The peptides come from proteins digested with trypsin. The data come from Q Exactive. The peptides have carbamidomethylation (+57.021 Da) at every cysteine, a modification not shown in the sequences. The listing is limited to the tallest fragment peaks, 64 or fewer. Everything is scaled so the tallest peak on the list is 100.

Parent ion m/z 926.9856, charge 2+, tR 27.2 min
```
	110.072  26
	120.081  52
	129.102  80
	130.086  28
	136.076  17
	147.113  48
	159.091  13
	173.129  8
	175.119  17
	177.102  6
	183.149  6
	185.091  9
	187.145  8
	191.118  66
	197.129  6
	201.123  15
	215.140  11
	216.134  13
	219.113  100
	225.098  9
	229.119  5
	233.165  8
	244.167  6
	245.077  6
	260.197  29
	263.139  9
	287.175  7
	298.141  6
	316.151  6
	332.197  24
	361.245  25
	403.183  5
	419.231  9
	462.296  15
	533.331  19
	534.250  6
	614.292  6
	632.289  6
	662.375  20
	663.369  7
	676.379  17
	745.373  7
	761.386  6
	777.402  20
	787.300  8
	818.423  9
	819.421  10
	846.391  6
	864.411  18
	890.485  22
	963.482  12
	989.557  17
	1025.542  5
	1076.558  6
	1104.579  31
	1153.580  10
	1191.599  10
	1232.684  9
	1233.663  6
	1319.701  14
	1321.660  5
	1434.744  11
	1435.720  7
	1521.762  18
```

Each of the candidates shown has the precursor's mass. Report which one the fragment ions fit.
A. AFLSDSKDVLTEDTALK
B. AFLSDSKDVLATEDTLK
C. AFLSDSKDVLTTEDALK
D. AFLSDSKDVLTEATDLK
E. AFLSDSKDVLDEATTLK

Option: E; peptide: AFLSDSKDVLDEATTLK.

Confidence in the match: 90%
Fragment assignments:
120.081  imm F
129.102  y1-18
130.086  y1-17
147.113  y1
173.129  internal LS-28
187.145  internal TL-28
191.118  a2
197.129  internal TL-18
201.123  internal LS
215.140  internal TL
216.134  internal SK
219.113  b2
229.119  internal LD
245.077  internal DE
260.197  y2
298.141  internal LSD-18
316.151  internal LSD
332.197  b3
361.245  y3
403.183  internal LSDS
419.231  b4
462.296  y4
533.331  y5
534.250  b5
662.375  y6
761.386  y14^2+
777.402  y7
846.391  b8-18
864.411  b8
890.485  y8
963.482  b9
989.557  y9
1076.558  b10
1104.579  y10
1191.599  b11
1232.684  y11
1319.701  y12
1434.744  y13
1521.762  y14